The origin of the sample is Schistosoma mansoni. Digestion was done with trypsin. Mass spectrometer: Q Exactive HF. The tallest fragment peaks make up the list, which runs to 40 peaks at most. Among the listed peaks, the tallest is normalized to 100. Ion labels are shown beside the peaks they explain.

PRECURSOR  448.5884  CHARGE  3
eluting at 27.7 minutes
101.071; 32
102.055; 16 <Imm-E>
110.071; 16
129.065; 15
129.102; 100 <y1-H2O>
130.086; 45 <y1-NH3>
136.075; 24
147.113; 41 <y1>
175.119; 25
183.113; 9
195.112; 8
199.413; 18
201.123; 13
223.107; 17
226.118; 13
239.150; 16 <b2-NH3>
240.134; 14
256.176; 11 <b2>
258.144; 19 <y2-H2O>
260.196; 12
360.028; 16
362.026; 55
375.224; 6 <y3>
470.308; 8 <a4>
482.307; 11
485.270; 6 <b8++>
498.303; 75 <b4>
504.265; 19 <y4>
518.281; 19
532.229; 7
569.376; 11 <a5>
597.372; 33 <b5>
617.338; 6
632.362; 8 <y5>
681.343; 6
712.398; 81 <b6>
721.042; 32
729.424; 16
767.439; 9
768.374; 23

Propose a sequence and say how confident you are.
VRIEVDKEVEK (very strong)